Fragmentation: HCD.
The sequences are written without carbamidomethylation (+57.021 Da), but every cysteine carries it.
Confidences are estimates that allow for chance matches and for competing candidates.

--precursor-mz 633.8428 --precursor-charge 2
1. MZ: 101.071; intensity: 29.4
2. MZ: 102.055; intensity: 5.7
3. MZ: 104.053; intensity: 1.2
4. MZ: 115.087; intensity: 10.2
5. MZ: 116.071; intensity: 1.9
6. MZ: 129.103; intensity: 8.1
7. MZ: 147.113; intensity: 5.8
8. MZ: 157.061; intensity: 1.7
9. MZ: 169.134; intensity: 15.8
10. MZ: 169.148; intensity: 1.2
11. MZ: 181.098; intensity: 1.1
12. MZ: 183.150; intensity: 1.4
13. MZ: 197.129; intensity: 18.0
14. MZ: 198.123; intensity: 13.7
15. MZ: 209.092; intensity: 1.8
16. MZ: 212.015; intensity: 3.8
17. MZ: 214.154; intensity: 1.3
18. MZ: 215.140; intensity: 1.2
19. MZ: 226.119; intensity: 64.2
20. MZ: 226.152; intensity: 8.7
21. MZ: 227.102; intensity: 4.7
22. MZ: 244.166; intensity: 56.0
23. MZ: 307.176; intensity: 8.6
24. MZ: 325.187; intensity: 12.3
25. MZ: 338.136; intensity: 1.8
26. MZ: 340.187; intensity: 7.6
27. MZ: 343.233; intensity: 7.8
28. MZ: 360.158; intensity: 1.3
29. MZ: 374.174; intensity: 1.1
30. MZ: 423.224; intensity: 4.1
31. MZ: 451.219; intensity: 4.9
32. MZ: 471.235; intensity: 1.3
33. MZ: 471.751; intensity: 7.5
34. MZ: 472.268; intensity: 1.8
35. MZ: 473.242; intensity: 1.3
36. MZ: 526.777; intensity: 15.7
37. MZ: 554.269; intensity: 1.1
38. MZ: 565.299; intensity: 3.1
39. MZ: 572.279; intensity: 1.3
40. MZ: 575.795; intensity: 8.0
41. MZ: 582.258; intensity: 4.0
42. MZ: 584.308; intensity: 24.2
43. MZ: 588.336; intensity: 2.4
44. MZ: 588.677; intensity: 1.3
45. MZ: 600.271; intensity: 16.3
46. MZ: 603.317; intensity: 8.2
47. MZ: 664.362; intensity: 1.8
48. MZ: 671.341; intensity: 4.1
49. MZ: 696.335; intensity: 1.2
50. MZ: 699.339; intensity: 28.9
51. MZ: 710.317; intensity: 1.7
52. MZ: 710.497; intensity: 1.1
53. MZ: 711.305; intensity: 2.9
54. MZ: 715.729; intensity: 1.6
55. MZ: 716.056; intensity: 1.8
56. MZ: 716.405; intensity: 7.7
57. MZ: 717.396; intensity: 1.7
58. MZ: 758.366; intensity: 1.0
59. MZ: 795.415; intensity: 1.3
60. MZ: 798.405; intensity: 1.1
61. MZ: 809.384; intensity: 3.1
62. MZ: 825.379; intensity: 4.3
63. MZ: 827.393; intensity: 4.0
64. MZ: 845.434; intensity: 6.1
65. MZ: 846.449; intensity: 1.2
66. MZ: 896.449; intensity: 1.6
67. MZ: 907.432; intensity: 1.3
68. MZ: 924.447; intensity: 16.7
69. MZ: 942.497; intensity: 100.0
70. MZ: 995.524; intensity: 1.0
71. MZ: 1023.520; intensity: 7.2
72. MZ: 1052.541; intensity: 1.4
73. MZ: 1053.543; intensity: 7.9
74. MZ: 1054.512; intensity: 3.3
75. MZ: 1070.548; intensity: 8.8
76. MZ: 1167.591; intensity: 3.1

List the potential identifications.
VPQPEIMEVPK
Confidence in the match: 99%

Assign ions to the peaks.
147.113: y1
244.166: y2
343.233: y3
603.317: y5
716.405: y6
845.434: y7
423.224: y7++
942.497: y8
471.751: y8++
1070.548: y9
584.308: y10++
197.129: b2
325.187: b3
664.362: b6
795.415: b7
924.447: b8
1023.520: b9
129.103: y1-H2O
1052.541: y9-H2O
526.777: y9-H2O++
575.795: y10-NH3++
307.176: b3-H2O
907.432: b8-NH3
169.134: a2
896.449: a8
995.524: a9
198.123: int(PQ-CO)
209.092: int(PE-H2O)
226.119: int(PQ)
227.102: int(PE)
340.187: int(PEI)
360.158: int(MEV)
374.174: int(EIM)
473.242: int(IMEV)
565.299: int(PQPEI)
600.271: int(PEIME)
696.335: int(PQPEIM)
699.339: int(PEIMEV)
101.071: imm Q
102.055: imm E
104.053: imm M

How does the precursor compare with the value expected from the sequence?
The deviation from the calculated m/z of 633.8418 is +1.6 ppm.